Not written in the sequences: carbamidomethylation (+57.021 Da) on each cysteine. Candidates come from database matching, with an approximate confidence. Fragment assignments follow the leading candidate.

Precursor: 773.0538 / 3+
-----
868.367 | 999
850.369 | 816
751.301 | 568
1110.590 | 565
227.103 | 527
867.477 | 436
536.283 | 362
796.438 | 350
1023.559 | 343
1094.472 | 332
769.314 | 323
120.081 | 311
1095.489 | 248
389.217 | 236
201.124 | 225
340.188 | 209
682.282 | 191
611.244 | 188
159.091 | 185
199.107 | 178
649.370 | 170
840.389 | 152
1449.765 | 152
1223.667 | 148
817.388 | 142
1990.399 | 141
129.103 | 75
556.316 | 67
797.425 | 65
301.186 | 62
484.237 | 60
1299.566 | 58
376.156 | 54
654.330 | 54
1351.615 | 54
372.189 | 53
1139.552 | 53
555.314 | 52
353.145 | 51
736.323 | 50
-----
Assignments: 389.217 y3 +NQK, 536.283 y4 +F, 649.370 y5 +I, 796.438 y6 +F, 867.477 y7 +A, 1023.559 y9 +GV, 1110.590 y10 +S, 1223.667 y11 +I, 1449.765 y13 +PE, 611.244 b5, 682.282 b6 +A, 769.314 b7 +S, 868.367 b8 +V, 1094.472 b10 +PE, 1351.615 b13 +ISG, 129.103 y1-H2O, 372.189 y3-NH3, 751.301 b7-H2O, 376.156 b7-H2O++, 850.369 b8-H2O, 840.389 a8, 199.107 internal PE-CO, 201.124 internal IS, 227.103 internal PE, 340.188 internal PEI, 120.081 immonium F
Top hit: HSEQEASVPEISGVAFIFNQK [almost certain]
Chemical formula: C103H157N27O34
Monoisotopic mass: 2316.1386 Da
Precursor mass error: +0.4 ppm
Backbone bonds with an ion: 13 of 20
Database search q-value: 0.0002
Taxon: Trichoplusia ni
Precursor neutral mass: 2316.140 Da
Order taken from the database: H1-E5, P9-E10, N19-K21

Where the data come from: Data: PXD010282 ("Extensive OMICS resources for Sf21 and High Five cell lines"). Species listed for the study: Spodoptera frugiperda and Trichoplusia ni. The proteins underwent trypsin digestion. These are deconvoluted peaks, so an ion of higher charge, the precursor included, can appear at its 1+ m/z.